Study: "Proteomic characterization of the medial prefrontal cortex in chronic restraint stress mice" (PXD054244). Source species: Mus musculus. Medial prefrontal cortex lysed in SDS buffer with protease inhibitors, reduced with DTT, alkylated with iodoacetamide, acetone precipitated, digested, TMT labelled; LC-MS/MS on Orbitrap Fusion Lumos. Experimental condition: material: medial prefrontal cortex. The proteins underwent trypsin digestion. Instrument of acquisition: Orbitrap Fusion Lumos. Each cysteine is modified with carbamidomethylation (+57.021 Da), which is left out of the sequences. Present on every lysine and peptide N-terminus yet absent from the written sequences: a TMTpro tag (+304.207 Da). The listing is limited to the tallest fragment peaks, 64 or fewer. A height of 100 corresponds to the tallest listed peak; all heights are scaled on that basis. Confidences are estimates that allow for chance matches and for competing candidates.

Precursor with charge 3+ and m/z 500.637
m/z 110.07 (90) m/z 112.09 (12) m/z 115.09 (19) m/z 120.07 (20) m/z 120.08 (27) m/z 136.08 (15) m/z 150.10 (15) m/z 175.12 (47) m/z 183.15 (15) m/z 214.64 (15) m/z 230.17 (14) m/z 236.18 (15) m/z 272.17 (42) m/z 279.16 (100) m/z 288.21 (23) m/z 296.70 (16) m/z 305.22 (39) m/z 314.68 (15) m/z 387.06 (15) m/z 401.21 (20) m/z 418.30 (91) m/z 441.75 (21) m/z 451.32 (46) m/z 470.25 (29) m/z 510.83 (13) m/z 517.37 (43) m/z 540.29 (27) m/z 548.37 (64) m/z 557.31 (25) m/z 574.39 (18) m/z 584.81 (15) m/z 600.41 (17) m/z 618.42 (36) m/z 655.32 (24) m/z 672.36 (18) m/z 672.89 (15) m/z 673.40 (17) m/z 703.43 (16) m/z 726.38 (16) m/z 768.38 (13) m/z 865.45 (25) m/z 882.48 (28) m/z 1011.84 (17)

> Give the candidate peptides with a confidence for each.
IVTPLDERPR
Conf.: very strong

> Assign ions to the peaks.
175.12 = y1+; 272.17 = y2+; 214.64 = y3++; 557.31 = y4+; 279.16 = y4++; 882.48 = y7+; 441.75 = y7++; 418.30 = b1+; 517.37 = b2+; 618.42 = b3+; 540.29 = y4-NH3+; 655.32 = y5-NH3+; 865.45 = y7-NH3+; 600.41 = b3-H2O+; 112.09 = immonium R-NH3; 305.22 = tag ion